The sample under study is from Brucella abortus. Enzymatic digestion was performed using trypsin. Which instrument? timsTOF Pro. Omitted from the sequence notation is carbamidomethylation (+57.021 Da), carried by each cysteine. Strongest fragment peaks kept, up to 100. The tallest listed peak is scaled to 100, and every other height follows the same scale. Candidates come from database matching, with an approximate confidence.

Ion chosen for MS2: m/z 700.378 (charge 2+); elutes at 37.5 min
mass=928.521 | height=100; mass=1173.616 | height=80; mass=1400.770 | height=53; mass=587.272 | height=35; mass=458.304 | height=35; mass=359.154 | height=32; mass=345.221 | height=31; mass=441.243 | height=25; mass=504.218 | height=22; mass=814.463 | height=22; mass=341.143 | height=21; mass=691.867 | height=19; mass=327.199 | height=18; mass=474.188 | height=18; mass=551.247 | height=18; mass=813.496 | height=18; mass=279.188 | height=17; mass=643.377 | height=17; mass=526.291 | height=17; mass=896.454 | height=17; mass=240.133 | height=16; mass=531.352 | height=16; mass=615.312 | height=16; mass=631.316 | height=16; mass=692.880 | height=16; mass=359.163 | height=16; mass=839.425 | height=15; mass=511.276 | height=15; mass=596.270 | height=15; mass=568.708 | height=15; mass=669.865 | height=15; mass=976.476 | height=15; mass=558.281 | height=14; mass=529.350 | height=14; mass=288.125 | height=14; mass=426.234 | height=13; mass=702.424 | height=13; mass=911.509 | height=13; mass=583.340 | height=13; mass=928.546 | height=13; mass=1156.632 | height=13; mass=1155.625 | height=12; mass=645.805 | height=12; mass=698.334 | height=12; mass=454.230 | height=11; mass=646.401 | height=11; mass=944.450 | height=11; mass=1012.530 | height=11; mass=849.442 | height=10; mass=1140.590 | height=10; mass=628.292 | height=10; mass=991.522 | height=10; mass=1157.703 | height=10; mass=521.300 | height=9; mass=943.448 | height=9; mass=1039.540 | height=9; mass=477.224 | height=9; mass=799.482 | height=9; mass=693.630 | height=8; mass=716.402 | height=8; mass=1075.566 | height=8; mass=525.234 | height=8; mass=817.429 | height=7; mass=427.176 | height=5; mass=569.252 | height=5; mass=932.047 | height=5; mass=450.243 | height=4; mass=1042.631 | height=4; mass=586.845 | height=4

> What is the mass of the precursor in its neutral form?
Evaluating 2 × (m/z − 1.00728) gives 1398.741 Da.

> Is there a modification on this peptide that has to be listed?
No reportable modification.

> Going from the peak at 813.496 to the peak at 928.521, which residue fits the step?
The step is 115.025; aspartate (D) has residue mass 115.027 and matches it.

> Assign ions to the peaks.
y3 = 345.221, y4 = 458.304, y5 = 529.350, y6 = 643.377, y8 = 813.496, y9 = 928.521, y10^2 = 521.300, y11 = 1156.632, b4 = 359.154, b6 = 587.272, y9-NH3 = 911.509, b4-H2O = 341.143, b5-H2O = 454.230, b6-H2O = 569.252, precursor-NH3^2 = 691.867

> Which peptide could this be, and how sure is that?
AATDIDLGNALVAR [99%]

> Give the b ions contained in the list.
b4 and b6.